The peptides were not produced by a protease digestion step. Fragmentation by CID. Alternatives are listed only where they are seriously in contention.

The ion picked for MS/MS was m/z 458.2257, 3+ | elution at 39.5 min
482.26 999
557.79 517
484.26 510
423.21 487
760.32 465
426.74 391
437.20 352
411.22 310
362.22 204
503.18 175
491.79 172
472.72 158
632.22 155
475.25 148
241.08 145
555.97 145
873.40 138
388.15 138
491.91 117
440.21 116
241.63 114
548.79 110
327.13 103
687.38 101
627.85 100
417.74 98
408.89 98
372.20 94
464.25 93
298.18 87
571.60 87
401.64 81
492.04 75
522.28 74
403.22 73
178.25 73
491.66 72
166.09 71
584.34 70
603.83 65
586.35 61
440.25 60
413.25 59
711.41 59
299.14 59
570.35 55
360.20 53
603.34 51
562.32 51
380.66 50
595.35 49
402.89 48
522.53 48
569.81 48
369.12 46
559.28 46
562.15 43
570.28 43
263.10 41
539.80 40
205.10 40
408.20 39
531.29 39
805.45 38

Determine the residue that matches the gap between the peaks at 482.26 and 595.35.
The two peaks differ by 113.09; this matches leucine or isoleucine (L/I), residue mass 113.08.

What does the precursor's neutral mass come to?
The value is 1371.655 Da, the product of (m/z − 1.00728) and 3.

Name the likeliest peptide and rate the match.
EEFDEKIATKY - 99%

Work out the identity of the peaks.
241.08  b2-H2O
241.63  y4++
263.10  FD internal
298.18  y5++
362.22  y6++
372.20  y9+++
380.66  b6-H2O++
388.15  b3-H2O
411.22  y3
417.74  y7-H2O++
426.74  y7++
437.20  b7-H2O++
464.25  y4-H2O
472.72  b8-H2O++
475.25  y8-H2O++
482.26  y4
484.26  y8++
503.18  b4-H2O
548.79  y9-H2O++
557.79  y9++
595.35  y5
632.22  b5-H2O
760.32  b6-H2O
873.40  b7-H2O